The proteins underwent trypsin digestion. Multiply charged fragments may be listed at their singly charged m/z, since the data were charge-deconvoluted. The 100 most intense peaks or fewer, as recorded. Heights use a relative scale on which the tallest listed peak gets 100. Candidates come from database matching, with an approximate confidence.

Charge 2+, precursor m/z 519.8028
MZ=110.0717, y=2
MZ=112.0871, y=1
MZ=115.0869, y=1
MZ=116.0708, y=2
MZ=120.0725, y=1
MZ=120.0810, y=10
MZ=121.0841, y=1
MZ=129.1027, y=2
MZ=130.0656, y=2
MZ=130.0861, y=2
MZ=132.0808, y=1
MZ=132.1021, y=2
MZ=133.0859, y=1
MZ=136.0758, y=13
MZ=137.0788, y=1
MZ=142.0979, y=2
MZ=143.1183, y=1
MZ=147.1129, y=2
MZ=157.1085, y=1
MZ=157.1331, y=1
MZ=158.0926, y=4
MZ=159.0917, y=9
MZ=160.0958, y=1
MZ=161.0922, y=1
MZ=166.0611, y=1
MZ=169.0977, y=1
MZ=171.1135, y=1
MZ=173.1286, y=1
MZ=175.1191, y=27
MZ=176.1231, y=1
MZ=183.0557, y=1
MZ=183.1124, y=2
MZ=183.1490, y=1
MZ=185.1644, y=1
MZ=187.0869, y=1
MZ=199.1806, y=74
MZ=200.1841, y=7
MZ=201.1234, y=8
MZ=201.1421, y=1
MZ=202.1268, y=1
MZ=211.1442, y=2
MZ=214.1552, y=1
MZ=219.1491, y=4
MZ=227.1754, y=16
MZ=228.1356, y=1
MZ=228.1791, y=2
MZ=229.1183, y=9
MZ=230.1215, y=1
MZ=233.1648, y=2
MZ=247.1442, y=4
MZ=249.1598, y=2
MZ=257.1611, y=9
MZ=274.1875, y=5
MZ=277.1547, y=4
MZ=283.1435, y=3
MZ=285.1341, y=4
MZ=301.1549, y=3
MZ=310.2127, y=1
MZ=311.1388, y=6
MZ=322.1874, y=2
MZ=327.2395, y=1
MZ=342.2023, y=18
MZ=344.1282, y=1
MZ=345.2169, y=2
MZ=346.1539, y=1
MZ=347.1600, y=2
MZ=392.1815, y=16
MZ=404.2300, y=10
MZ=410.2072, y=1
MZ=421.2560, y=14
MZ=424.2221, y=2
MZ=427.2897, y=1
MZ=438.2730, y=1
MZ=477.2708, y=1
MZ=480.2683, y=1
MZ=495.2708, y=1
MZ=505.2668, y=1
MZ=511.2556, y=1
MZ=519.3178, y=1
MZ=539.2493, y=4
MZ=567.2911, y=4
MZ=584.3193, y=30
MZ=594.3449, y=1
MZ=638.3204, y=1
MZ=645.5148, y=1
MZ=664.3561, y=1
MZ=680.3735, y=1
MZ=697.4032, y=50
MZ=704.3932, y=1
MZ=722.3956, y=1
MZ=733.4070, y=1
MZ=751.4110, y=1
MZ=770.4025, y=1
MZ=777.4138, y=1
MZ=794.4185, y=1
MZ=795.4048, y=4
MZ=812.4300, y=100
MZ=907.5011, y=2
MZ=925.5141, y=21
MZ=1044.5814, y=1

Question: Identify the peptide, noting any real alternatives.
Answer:
- LLDLYFVR | 99%

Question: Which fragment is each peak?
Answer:
112.0871  R-NH3 immonium
120.0810  F immonium
121.0841  F immonium+i
136.0758  Y immonium
137.0788  Y immonium+i
157.1085  y1-H2O
158.0926  y1-NH3
175.1191  y1
176.1231  y1+i
199.1806  a2
200.1841  a2+i
201.1234  internal-LD-CO
202.1268  internal-LD-CO+i
219.1491  internal-FV-CO
227.1754  b2
228.1791  b2+i
229.1183  internal-LD
230.1215  internal-LD+i
247.1442  internal-FV
249.1598  internal-LY-CO
257.1611  y2-NH3
274.1875  y2
277.1547  internal-LY
283.1435  internal-YF-CO
311.1388  internal-YF
342.2023  b3
392.1815  internal-DLY
404.2300  y3-NH3
410.2072  internal-YFV
421.2560  y3
424.2221  internal-LYF
505.2668  internal-LDLY
539.2493  internal-DLYF
567.2911  y4-NH3
584.3193  y4
680.3735  y5-NH3
697.4032  y5
794.4185  y6-H2O
795.4048  y6-NH3
812.4300  y6
907.5011  y7-H2O
925.5141  y7

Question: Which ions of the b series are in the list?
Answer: b2 and b3.

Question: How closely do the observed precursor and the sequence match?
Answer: From the calculated m/z, 519.8028, an error of +0.1 ppm follows.

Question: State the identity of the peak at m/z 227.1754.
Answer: m/z 227.1754 is identified as b2, representing the first 2 residues (LL), charge 1+.

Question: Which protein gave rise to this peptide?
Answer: Trafficking protein particle complex subunit 5 (LOC118276255, A0A2H1W9Z2, Spodoptera frugiperda), residues 63 to 70; the same sequence is also encoded elsewhere (other genes: 1).